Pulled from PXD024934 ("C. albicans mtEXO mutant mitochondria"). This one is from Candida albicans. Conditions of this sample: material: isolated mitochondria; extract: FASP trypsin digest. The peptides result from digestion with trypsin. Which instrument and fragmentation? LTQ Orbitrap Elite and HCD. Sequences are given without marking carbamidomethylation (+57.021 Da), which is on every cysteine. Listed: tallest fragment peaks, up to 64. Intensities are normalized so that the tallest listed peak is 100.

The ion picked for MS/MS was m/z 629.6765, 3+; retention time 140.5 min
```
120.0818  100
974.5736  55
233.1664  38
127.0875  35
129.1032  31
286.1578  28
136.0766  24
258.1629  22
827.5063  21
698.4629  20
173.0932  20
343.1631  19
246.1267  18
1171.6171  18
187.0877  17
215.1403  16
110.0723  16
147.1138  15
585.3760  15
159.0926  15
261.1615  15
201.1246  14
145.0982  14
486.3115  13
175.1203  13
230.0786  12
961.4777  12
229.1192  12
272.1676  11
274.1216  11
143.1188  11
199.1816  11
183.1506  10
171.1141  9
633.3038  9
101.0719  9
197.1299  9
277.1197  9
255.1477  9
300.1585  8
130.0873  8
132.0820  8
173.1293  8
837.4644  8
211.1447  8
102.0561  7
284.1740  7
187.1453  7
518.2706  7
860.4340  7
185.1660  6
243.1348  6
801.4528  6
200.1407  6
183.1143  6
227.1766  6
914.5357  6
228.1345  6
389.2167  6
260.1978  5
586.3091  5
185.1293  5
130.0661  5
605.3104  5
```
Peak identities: 110.0723 imm(H); 120.0818 imm(F); 129.1032 y1-H2O; 130.0873 y1-NH3; 147.1138 y1; 233.1664 a2; 261.1615 b2; 284.1740 y2; 343.1631 internal-LDN; 518.2706 y4; 586.3091 y10^2+; 633.3038 y5; 860.4340 y7; 961.4777 y8; 1171.6171 y10
Candidate sequences: {"FLLDNLPLTNIDSFHK": "99%"}
Molecular formula: C88H135N21O25
Calculated mass: 1885.9938 Da
Share of listed intensity explained: 33%
Bonds covered: 8 of 15
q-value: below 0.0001
Organism: Candida albicans
Precursor neutral mass: 1886.008 Da
Order taken from the database: F1-L2, L3-L6, P7-L8, N10-I11, S13-F14
Apparently also in the isolation window: VWFELVTIPR, charge 2, m/z 630.36; its peaks: 175.1203 y1; 286.1578 b2; 585.3760 y5; 698.4629 y6; 827.5063 y7; 974.5736 y8